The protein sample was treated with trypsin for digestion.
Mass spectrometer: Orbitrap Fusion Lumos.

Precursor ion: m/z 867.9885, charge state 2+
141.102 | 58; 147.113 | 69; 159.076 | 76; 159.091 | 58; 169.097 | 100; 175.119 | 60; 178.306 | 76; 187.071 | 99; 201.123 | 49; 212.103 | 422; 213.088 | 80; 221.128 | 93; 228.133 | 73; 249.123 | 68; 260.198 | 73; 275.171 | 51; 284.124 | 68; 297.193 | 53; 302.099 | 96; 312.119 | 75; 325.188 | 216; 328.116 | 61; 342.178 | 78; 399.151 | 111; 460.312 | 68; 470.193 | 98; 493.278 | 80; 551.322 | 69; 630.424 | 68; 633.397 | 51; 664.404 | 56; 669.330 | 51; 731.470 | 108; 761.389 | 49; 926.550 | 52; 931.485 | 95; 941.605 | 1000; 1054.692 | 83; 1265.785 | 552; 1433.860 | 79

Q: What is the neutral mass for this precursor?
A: It comes to 1733.962 Da, via (m/z − 1.00728) × 2.

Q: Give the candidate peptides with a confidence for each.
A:
#1 DADPAPNIPLTGLSILK | 99%

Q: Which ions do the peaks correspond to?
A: 141.102 -> internal PA-CO, 147.113 -> y1, 159.076 -> a2, 169.097 -> internal PA, 187.071 -> b2, 201.123 -> internal LS, 212.103 -> internal PN, 213.088 -> internal DP, 228.133 -> internal NI, 260.198 -> y2, 284.124 -> internal ADP, 302.099 -> b3, 325.188 -> internal PNI, 399.151 -> b4, 460.312 -> y4, 470.193 -> b5, 493.278 -> internal PAPNI, 630.424 -> y6, 633.397 -> y12++, 731.470 -> y7, 941.605 -> y9, 1054.692 -> y10, 1265.785 -> y12, 1433.860 -> y14